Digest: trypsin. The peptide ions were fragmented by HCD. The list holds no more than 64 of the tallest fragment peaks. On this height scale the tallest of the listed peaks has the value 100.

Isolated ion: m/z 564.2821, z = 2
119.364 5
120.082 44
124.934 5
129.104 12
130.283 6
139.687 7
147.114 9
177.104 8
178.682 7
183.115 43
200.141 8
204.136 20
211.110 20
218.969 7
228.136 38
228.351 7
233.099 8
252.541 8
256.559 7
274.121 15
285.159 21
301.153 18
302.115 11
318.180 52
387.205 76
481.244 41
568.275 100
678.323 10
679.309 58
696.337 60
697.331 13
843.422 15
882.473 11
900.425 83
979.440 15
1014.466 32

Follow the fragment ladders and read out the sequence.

Neutral mass 1126.550 Da (precursor m/z 564.2821, 2+).

Series: y; read from: C-terminus; start: water plus a proton (19.018):
y1 147.114: +128.096 = K
y2 204.136: +57.022 = G
y3 318.180: +114.044 = N
y4 481.244: +163.064 = Y
y5 568.275: +87.031 = S
y6 696.337: +128.062 = Q
y8 900.425: +204.088 = a mass that would fit F + G
y9 1014.466: +114.041 = N
Difference between MH+ and the last y ion: 113.09 = L/I

In the b series, reading runs from the N-terminus and begins at a proton (1.007):
b2 228.136: +227.129 = a mass that would fit A + R, or L/I + N, or Q + V
b3 285.159: +57.023 = G

Across the two ladders, b 285.159 to the complement of y 696.337: 147.07 = F

The spectrum is assigned to LNGFQSYNGK, calculated mass 1126.541 Da. These steps cannot tell L from I.

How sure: 99%
Peak identities: 120.08 F immonium, 129.10 y1-H2O+, 147.11 y1+, 200.14 a2+, 204.14 y2+, 211.11 b2-NH3+, 228.14 b2+, 285.16 b3+, 301.15 y3-NH3+, 318.18 y3+, 481.24 y4+, 568.28 y5+, 678.32 y6-H2O+, 679.31 y6-NH3+, 696.34 y6+, 900.43 y8+, 1014.47 y9+